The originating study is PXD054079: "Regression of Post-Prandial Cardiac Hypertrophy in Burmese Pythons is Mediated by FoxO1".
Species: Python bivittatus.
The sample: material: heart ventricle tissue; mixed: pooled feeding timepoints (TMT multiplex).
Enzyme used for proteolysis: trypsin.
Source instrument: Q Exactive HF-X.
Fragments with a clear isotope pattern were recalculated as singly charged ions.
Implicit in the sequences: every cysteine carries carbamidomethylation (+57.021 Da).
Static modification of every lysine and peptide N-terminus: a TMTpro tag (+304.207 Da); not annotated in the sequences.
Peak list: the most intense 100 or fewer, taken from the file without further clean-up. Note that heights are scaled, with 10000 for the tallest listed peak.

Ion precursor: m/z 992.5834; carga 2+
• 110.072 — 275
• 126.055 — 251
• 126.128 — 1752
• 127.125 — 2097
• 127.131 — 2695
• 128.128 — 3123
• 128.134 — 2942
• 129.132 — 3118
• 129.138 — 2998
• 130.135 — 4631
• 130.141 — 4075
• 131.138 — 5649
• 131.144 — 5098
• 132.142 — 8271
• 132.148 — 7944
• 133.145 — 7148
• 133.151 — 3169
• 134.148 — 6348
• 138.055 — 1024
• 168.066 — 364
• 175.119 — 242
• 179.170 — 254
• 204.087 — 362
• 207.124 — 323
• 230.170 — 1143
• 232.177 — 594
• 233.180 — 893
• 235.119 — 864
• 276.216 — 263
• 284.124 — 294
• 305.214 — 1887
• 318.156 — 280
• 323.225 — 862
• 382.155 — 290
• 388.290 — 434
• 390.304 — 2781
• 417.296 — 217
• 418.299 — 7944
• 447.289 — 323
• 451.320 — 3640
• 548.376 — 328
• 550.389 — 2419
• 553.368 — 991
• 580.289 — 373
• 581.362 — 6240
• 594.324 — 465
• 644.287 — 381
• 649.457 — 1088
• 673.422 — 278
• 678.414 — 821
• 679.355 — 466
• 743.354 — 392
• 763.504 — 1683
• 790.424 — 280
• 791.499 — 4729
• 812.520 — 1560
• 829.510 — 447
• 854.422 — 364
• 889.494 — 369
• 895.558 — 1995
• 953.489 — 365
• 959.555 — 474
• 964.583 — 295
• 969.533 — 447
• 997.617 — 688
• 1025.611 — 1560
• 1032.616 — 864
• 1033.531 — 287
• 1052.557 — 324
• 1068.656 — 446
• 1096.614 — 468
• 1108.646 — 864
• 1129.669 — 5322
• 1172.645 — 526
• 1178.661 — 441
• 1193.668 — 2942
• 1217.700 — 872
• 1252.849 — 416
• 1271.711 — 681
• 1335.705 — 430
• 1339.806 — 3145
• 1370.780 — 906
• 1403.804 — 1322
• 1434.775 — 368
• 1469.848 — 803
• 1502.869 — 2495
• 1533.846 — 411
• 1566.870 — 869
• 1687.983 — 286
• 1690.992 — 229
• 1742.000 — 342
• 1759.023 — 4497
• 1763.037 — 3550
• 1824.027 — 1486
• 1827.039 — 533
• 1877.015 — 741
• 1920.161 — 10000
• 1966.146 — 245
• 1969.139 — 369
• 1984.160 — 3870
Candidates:
- IYPLPHM[+15.9949]YVVK (99%)
Matched intensity: 78%
Cleavages seen: 10 of 10
Protein match: Succinate dehydrogenase [ubiquinone] iron-sulfur subunit, mitochondrial (SDHB, A0A9F2R9W7)
Location: 57-67
Precursor neutral mass: 1983.152 Da
Stretches of unproven order: none
Peak annotations:
m/z 110.07: Imm-H
m/z 126.13: reporter ion
m/z 127.13: reporter ion
m/z 127.13: reporter ion
m/z 128.13: reporter ion
m/z 128.13: reporter ion
m/z 129.13: reporter ion
m/z 129.14: reporter ion
m/z 130.14: reporter ion
m/z 130.14: reporter ion
m/z 131.14: reporter ion
m/z 131.14: reporter ion
m/z 132.14: reporter ion
m/z 132.15: reporter ion
m/z 133.15: reporter ion
m/z 133.15: reporter ion
m/z 134.15: reporter ion
m/z 305.21: whole tag
m/z 382.16: PHM[+15.9949] internal
m/z 390.30: a1
m/z 418.30: b1
m/z 451.32: y1
m/z 550.39: y2
m/z 553.37: a2
m/z 581.36: b2
m/z 644.29: PHM[+15.9949]YV internal
m/z 649.46: y3
m/z 678.41: b3
m/z 743.35: PHM[+15.9949]YVV internal
m/z 763.50: a4
m/z 791.50: b4
m/z 812.52: y4
m/z 895.56: y5-CH4SO
m/z 959.56: y5
m/z 997.62: a6
m/z 1025.61: b6
m/z 1032.62: y6-CH4SO
m/z 1096.61: y6
m/z 1108.65: b7-CH4SO
m/z 1129.67: y7-CH4SO
m/z 1172.65: b7
m/z 1193.67: y7
m/z 1271.71: b8-CH4SO
m/z 1335.71: b8
m/z 1339.81: y9-CH4SO
m/z 1370.78: b9-CH4SO
m/z 1403.80: y9
m/z 1434.78: b9
m/z 1469.85: b10-CH4SO
m/z 1502.87: y10-CH4SO
m/z 1533.85: b10
m/z 1566.87: y10
m/z 1984.16: precursor